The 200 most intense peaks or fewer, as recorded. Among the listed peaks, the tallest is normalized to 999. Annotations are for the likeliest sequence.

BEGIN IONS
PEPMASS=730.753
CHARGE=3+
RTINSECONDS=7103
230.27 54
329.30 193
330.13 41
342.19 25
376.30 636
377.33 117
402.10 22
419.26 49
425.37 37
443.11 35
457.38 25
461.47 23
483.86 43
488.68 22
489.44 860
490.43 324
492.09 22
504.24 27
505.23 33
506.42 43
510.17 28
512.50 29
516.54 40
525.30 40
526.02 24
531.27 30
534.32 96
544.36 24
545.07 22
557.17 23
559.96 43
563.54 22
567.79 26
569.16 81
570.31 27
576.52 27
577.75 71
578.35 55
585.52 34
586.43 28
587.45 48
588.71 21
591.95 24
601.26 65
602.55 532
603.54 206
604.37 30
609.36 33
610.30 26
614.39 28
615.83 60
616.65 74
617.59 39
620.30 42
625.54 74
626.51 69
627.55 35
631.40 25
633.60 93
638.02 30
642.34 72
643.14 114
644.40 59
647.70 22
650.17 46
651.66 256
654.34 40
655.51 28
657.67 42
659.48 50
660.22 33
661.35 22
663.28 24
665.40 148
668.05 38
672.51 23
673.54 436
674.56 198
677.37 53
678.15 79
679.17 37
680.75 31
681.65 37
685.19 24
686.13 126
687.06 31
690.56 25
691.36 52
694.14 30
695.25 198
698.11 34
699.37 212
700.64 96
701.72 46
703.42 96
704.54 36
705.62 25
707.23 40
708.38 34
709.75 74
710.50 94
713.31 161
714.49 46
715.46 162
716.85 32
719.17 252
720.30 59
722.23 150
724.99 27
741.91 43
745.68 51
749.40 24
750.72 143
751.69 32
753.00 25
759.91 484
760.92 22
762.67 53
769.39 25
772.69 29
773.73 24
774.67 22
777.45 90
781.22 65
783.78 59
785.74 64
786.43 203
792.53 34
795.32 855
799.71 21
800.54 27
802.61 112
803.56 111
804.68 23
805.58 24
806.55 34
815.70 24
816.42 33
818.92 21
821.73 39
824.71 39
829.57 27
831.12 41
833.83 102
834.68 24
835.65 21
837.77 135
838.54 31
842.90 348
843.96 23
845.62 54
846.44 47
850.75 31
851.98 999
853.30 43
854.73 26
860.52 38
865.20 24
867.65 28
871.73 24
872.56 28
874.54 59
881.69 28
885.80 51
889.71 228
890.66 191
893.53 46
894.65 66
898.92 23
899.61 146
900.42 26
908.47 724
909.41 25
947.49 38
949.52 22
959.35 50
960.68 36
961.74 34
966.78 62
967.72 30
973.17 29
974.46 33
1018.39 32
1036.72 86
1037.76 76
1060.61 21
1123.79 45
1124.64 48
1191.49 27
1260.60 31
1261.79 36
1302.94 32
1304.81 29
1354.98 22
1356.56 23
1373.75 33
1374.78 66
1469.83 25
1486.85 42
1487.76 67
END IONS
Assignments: {"376.30": "y1", "489.44": "y2", "602.55": "y3", "673.54": "y4", "802.61": "y5", "889.71": "y6", "1036.72": "y7", "1123.79": "y8", "457.38": "b2", "625.54": "b4", "534.32": "b8^2", "651.66": "b10^2", "695.25": "b11^2", "795.32": "b13^2", "908.47": "b15^2", "569.16": "b9-18^2", "686.13": "b11-18^2", "750.72": "b12-18^2", "377.33": "y1 iso1", "490.43": "y2 iso1", "603.54": "y3 iso1", "674.56": "y4 iso1"}
Candidates, best first: {"VK[TMT6plex]PAPDETSFSEALLK[TMT6plex]": "confident, 99%"}
Modifications: a TMT 6/10/11-plex tag on K2 and a TMT 6/10/11-plex tag on K16 | Intensity explained: 38% | Bonds covered: 10 of 15 | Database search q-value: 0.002 | Protein match: Interleukin enhancer-binding factor 2 (ILF2, Q12905) | Location: 44-59 | Species: Homo sapiens | Residues the ladder does not order: V1-K2, P3-A4, P5-T8

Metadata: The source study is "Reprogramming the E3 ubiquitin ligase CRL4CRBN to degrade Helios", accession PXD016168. In terms of species, the sample is from Homo sapiens. Conditions of this sample: run type: fraction series; strain: Jurkat; material: cells; health: T-cell acute lymphoblastic leukemia cell line; time: 4 hours; tmt channels: vehicle (DMSO) x3, ALV1 1 µM, ALV2 1 µM; fraction: 12. The proteins underwent trypsin digestion. The fragmentation method was CID, and the measurements were made on Orbitrap Fusion Lumos. Fragment m/z values are accurate only to about 0.5.